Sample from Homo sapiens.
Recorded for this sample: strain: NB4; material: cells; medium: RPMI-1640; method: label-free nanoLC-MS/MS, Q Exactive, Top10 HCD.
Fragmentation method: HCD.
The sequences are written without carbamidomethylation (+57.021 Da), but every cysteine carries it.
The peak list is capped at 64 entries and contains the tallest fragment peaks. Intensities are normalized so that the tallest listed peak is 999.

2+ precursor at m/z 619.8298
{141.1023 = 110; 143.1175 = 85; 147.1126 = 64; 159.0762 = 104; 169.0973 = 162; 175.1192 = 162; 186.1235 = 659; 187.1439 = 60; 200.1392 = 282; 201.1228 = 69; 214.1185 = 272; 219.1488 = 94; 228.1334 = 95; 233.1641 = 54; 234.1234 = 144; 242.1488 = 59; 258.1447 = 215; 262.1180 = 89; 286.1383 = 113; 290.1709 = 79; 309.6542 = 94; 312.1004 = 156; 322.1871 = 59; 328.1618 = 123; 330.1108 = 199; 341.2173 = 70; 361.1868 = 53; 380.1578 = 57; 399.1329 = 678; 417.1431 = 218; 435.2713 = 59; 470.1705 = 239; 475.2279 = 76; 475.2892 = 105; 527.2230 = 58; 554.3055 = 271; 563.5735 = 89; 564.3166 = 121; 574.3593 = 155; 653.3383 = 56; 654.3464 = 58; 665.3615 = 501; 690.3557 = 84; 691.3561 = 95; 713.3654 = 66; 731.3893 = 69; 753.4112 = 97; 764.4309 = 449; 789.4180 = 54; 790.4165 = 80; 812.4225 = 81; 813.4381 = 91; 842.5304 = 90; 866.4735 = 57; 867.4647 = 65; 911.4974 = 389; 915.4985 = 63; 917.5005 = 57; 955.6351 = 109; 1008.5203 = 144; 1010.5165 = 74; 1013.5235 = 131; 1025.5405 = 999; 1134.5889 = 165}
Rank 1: NVNFVTEIFR [99%]
Chemical formula: C57H87N15O16
Share of listed intensity explained: 44%
Bonds covered: 8 of 9
From protein: Ral GTPase-activating protein subunit alpha-1 (RALGAPA1, Q6GYQ0)
Protein positions: 407-416
Taxon: Homo sapiens
Measured neutral mass: 1237.645 Da
Residues whose order the peaks leave open: N1-V2
Matched peaks:
ion	m/z
y1	175.1192
a2	186.1235
internal-VT	201.1228
b2	214.1185
internal-NF-CO	234.1234
internal-NF	262.1180
y2	322.1871
b3	328.1618
internal-VNF	361.1868
y3	435.2713
b4	475.2279
y4	564.3166
y5	665.3615
y6	764.4309
y7	911.4974
y8-NH3	1008.5203
y8	1025.5405